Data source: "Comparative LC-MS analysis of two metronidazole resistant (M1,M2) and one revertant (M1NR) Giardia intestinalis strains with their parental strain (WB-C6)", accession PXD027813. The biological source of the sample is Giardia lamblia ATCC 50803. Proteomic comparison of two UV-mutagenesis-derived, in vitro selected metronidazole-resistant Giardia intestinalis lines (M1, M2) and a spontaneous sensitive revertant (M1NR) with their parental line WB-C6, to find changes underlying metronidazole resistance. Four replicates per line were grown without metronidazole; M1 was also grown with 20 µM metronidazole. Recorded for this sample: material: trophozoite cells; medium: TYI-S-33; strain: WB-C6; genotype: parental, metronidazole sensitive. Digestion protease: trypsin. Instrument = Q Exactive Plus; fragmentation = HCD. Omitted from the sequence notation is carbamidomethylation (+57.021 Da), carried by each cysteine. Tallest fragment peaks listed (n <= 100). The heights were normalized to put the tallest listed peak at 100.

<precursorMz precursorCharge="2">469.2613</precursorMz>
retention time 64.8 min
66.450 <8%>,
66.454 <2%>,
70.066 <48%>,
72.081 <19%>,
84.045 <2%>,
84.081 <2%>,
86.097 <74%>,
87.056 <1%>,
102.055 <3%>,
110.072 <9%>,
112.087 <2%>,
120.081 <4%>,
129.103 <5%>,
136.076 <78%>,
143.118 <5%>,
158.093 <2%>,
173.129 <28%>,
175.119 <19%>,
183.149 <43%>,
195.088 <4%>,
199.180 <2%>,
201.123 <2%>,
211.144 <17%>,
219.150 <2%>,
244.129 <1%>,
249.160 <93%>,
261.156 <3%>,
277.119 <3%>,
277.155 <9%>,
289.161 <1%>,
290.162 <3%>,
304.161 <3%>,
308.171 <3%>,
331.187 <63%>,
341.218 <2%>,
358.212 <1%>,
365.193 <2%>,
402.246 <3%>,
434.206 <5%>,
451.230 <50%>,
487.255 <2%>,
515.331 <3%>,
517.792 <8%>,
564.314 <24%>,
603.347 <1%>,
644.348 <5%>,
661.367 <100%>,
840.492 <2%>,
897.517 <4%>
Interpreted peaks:
y1	175.119
y2	304.161
y3	451.230
y4	564.314
y5	661.367
y5++	331.187
b2	277.155
y1-NH3	158.093
y3-NH3	434.206
a2	249.160
internal IP-CO	183.149
internal IP	211.144
internal FE	277.119
internal PIF	358.212
internal PIFE	487.255
imm P	70.066
imm E-H2O	84.045
imm L/I	86.097
imm E	102.055
imm R-NH3	112.087
imm F	120.081
imm Y	136.076
Best candidate: YIPIFER
Match probability: 0.50
Also possible: YIPLFER [0.50]
The I/L forms fit the peaks equally well.